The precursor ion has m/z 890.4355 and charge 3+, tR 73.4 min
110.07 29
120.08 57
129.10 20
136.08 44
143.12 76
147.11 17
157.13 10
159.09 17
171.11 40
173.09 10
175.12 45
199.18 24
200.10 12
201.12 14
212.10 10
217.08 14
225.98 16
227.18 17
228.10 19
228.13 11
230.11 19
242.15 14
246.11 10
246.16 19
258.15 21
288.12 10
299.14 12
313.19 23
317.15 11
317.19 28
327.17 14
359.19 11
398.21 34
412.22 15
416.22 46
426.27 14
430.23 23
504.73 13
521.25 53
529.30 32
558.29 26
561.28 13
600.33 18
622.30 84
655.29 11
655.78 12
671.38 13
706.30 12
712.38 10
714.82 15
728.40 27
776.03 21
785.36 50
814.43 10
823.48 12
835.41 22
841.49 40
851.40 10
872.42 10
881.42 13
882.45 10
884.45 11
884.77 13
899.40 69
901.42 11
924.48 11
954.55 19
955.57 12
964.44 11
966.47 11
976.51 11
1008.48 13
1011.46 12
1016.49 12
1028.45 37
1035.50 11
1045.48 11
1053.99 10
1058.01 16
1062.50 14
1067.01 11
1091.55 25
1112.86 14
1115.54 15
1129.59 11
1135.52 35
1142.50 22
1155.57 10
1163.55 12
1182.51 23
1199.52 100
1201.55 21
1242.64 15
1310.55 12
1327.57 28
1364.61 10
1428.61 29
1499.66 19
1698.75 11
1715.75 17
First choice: AVSSAIAQLLSEATQGNENYTGM[Oxidation]AAR
P(correct): 99%
Modifications: oxidation on M23 | Chemical formula: C110H181N33O42S | Calculated mass: 2668.2763 Da | Explained intensity: 64% | Neutral mass: 2668.285 Da
Interpreted peaks:
y1: 175.12
y2: 246.16
y3: 317.19
y5: 521.25
y6: 622.30
y7: 785.36
y8: 899.40
y9: 1028.45
y10: 1142.50
y11: 1199.52
y12: 1327.57
y13: 1428.61
y13^2: 714.82
y14: 1499.66
y16: 1715.75
y19^2: 1035.50
b2: 171.11
b3: 258.15
b5: 416.22
b6: 529.30
b7: 600.33
b8: 728.40
b9: 841.49
y8-CH4SO: 835.41
y12-NH3: 1310.55
y12-H2O^2: 655.29
y12-NH3^2: 655.78
y13-NH3^2: 706.30
y20-NH3^2: 1062.50
b4-H2O: 327.17
b5-H2O: 398.21
b9-H2O: 823.48
a2: 143.12
precursor-NH3^3: 884.77
internal AT: 173.09
internal LL-CO: 199.18
internal AQ: 200.10
internal LS: 201.12
internal TQ-H2O: 212.10
internal SE: 217.08
internal LL: 227.18
internal SSA-H2O: 228.10
internal TQ: 230.11
internal QL: 242.15
internal SSA: 246.11
internal SEA: 288.12
internal IAQ: 313.19
internal SSAI: 359.19
internal IAQL: 426.27
imm(Y): 136.08

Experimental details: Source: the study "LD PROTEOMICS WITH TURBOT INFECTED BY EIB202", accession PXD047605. The analysed material came from Scophthalmus maximus. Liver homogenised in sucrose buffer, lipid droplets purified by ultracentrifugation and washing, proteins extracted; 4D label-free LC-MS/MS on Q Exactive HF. Experimental condition: material: liver lipid droplets; time: 48 hours post-injection; treatment: PBS injection (control). Proteolysis was carried out with trypsin. MS2 spectra: HCD, acquired on Q Exactive HF.